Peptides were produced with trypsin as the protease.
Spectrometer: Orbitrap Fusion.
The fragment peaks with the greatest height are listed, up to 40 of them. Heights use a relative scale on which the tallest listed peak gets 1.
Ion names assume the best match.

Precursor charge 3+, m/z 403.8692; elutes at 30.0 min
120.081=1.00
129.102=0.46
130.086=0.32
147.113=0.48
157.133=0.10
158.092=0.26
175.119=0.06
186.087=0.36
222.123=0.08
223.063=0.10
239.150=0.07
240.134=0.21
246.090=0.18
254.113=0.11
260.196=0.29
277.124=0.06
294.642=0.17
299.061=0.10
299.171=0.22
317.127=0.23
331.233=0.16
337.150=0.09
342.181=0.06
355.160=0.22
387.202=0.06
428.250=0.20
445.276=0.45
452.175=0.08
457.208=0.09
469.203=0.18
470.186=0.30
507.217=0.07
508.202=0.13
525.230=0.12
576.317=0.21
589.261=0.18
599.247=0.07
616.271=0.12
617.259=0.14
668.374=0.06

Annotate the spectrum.
147.113 = y1, 260.196 = y2, 331.233 = y3, 445.276 = y4, 576.317 = y5, 129.102 = y1-H2O, 130.086 = y1-NH3, 428.250 = y4-NH3, 239.150 = b2-H2O, 240.134 = b2-NH3, 120.081 = b2-H2O++, 355.160 = b3-NH3, 469.203 = b4-H2O, 470.186 = b4-NH3, 616.271 = b5-H2O, 617.259 = b5-NH3, 158.092 = int(NA-CO), 186.087 = int(NA), 246.090 = int(MN), 299.171 = int(NAI), 317.127 = int(MNA)

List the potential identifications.
QKDDFMNAIK
Estimated confidence: 0.99

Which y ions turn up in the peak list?
y1, y2, y3, y4 and y5.

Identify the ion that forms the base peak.
The annotation at m/z 120.081 is b2-H2O++, which stands for the first 2 residues (QK), charge 2+ after loss of water.

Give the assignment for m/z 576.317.
That's y5 at m/z 576.317, in other words the last 5 residues (MNAIK), charge 1+.

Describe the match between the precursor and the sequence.
The m/z calculates to 403.8693, so the error is -0.2 ppm.